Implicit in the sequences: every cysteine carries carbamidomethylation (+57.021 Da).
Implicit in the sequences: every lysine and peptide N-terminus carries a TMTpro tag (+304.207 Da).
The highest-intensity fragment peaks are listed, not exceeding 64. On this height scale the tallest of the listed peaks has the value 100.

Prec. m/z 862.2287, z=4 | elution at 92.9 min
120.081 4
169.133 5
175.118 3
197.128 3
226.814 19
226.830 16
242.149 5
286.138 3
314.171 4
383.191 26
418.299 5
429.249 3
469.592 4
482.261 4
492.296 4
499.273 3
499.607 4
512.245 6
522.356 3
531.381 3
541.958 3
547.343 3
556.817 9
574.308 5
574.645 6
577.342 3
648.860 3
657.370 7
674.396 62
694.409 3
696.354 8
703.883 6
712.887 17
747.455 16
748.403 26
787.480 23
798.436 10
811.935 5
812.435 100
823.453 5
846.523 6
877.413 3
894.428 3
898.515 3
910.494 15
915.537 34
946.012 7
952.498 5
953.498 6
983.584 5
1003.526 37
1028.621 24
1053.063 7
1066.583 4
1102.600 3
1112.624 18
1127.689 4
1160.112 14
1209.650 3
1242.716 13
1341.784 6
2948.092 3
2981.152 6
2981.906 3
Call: IITDVHEPSQAQPVADVVDVIQLPAFLAR 99%
Modified residues: only the fixed ones; Chemical formula: C150[13C]7H254N38[15N]2O46; Calculated mass: 3444.8941 Da; Share of listed intensity explained: 81%; Bond coverage: 22 of 28; Precursor neutral mass: 3444.886 Da; Order taken from the database: T3-D4, P8-S9, P13-V14, A25-A28
Identified fragments: 175.118 -> y1 | 577.342 -> y5 | 674.396 -> y6 | 787.480 -> y7 | 915.537 -> y8 | 1028.621 -> y9 | 1127.689 -> y10 | 1242.716 -> y11 | 1341.784 -> y12 | 418.299 -> b1 | 531.381 -> b2 | 747.455 -> b4 | 846.523 -> b5 | 983.584 -> b6 | 492.296 -> b6²⁺ | 1112.624 -> b7 | 556.817 -> b7²⁺ | 648.860 -> b9²⁺ | 712.887 -> b10²⁺ | 748.403 -> b11²⁺ | 812.435 -> b12²⁺ | 910.494 -> b14²⁺ | 946.012 -> b15²⁺ | 1003.526 -> b16²⁺ | 1053.063 -> b17²⁺ | 1102.600 -> b18²⁺ | 1160.112 -> b19²⁺ | 1209.650 -> b20²⁺ | 657.370 -> y6-NH3 | 898.515 -> y8-NH3 | 703.883 -> b10-H2O²⁺ | 169.133 -> PV-CO internal | 197.128 -> PV internal | 242.149 -> IQ internal | 286.138 -> VAD internal | 314.171 -> DVV internal | 383.191 -> PVAD internal | 429.249 -> LPAF internal | 482.261 -> PVADV internal | 512.245 -> PSQAQ internal | 120.081 -> imm. F

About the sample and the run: Proteolysis: trypsin. Recorded on Orbitrap Fusion Lumos.